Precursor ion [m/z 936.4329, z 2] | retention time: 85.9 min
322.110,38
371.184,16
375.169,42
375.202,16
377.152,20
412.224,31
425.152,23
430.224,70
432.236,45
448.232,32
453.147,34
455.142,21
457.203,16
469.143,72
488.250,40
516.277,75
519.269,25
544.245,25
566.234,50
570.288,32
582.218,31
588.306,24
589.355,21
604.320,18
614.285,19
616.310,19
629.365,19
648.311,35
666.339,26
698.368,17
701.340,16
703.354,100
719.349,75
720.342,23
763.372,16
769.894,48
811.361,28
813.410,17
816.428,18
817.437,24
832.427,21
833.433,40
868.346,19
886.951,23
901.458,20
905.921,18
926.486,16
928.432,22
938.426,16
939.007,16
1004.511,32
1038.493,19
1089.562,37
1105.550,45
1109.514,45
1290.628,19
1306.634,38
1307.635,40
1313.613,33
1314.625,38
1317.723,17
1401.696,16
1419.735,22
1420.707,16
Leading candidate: AVC[Trioxidation]MLSNTTAIAEAW[Oxidation]AR - 40%
Neutral mass: 1870.851 Da
Peak identities:
- 322.110: b3
- 425.152: a4
- 448.232: y3
- 453.147: b4
- 519.269: y4
- 566.234: b5
- 648.311: y5
- 701.340: y6-H2O
- 719.349: y6
- 832.427: y7
- 868.346: b8
- 1004.511: y9
- 1105.550: y10
- 1306.634: y12
- 1307.635: y12 M+1
- 1401.696: y13-H2O
- 1419.735: y13

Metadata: The analysed material came from Homo sapiens. The sample: material: cerebral cortex; clinical group: chronic traumatic encephalopathy; extract: sarkosyl-insoluble fraction. enzyme=trypsin. Spectrometer: timsTOF Pro.